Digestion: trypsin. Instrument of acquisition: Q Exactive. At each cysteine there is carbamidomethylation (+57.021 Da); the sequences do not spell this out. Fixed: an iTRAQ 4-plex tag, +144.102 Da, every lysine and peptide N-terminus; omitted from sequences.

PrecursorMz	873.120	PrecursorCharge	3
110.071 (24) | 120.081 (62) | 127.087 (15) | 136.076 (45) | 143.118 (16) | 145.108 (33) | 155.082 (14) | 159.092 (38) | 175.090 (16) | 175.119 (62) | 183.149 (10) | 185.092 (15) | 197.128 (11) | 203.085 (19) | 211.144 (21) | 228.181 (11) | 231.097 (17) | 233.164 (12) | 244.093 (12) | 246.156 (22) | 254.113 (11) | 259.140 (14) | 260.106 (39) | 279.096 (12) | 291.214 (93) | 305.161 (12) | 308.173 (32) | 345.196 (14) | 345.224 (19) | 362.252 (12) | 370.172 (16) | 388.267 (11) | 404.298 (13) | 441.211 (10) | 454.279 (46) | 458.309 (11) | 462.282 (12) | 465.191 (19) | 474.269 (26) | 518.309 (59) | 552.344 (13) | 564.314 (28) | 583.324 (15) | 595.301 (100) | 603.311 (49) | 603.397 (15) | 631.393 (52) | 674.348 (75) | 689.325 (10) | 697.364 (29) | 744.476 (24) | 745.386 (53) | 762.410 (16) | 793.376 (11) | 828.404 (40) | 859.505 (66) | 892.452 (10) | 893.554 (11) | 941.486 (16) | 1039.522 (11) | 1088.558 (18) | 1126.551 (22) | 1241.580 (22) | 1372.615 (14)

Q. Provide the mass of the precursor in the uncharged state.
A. Take the m/z, subtract 1.00728, multiply what remains by 3, and you get 2616.338 Da.

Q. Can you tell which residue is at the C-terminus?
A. Lysine [K].

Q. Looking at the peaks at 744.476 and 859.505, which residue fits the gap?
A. A difference of 115.029 is observed; it matches aspartate (D), residue mass 115.027.

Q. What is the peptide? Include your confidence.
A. YPLIIDPSGQATEFIMNEYK (prob. 0.99)

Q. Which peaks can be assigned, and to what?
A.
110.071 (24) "n/a" | 120.081 (62) "immonium F" | 127.087 (15) "n/a" | 136.076 (45) "immonium Y" | 143.118 (16) "n/a" | 145.108 (33) "whole tag" | 155.082 (14) "n/a" | 159.092 (38) "n/a" | 175.090 (16) "n/a" | 175.119 (62) "n/a" | 183.149 (10) "n/a" | 185.092 (15) "n/a" | 197.128 (11) "n/a" | 203.085 (19) "n/a" | 211.144 (21) "n/a" | 228.181 (11) "n/a" | 231.097 (17) "n/a" | 233.164 (12) "n/a" | 244.093 (12) "n/a" | 246.156 (22) "n/a" | 254.113 (11) "n/a" | 259.140 (14) "n/a" | 260.106 (39) "n/a" | 279.096 (12) "n/a" | 291.214 (93) "y1" | 305.161 (12) "n/a" | 308.173 (32) "b1" | 345.196 (14) "n/a" | 345.224 (19) "n/a" | 362.252 (12) "n/a" | 370.172 (16) "int PSGQ" | 388.267 (11) "n/a" | 404.298 (13) "n/a" | 441.211 (10) "int PSGQA" | 454.279 (46) "y2" | 458.309 (11) "n/a" | 462.282 (12) "n/a" | 465.191 (19) "n/a" | 474.269 (26) "n/a" | 518.309 (59) "b3" | 552.344 (13) "n/a" | 564.314 (28) "n/a" | 583.324 (15) "y3" | 595.301 (100) "n/a" | 603.311 (49) "n/a" | 603.397 (15) "a4" | 631.393 (52) "b4" | 674.348 (75) "n/a" | 689.325 (10) "n/a" | 697.364 (29) "y4" | 744.476 (24) "b5" | 745.386 (53) "n/a" | 762.410 (16) "n/a" | 793.376 (11) "n/a" | 828.404 (40) "y5" | 859.505 (66) "b6" | 892.452 (10) "n/a" | 893.554 (11) "n/a" | 941.486 (16) "y6" | 1039.522 (11) "n/a" | 1088.558 (18) "y7" | 1126.551 (22) "n/a" | 1241.580 (22) "n/a" | 1372.615 (14) "n/a"

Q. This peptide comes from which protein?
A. Cytoplasmic dynein 1 heavy chain 1 (Dync1h1, Q9JHU4), residues 3584 to 3603.

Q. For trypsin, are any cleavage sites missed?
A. No site was missed.

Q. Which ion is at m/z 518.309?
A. The peak at m/z 518.309 is assigned to b3, which represents the first 3 residues (YPL), charge 1+.